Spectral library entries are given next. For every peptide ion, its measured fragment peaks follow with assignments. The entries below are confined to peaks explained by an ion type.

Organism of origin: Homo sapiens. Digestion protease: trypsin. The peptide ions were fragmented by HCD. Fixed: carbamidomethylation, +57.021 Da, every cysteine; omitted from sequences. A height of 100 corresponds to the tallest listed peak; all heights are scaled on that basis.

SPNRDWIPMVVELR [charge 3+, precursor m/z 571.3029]
157.097 = 3 [a2]
158.093 = 2 [y1-NH3]
159.092 = 12 [imm. W]
175.119 = 19 [y1]
185.093 = 4 [b2]
201.105 = 24 [internal PM-CO]
229.100 = 20 [internal PM]
231.116 = 2 [internal MV]
271.178 = 3 [y2-NH3]
285.637 = 2 [b5++]
288.204 = 25 [y2]
299.138 = 2 [b3]
328.169 = 10 [internal PMV]
378.673 = 8 [b6++]
417.245 = 7 [y3]
422.242 = 18 [y7++]
455.240 = 3 [b4]
483.234 = 3 [internal PNRD]
499.291 = 3 [y4-NH3]
516.313 = 24 [y4]
553.238 = 3 [b5-NH3]
556.283 = 4 [internal PMVVE]
615.383 = 50 [y5]
728.346 = 22 [a6]
746.424 = 39 [y6]
756.342 = 54 [b6]
826.447 = 3 [y7-NH3]
841.431 = 38 [a7]
843.475 = 100 [y7]
869.426 = 28 [b7]
ID confidence: 99%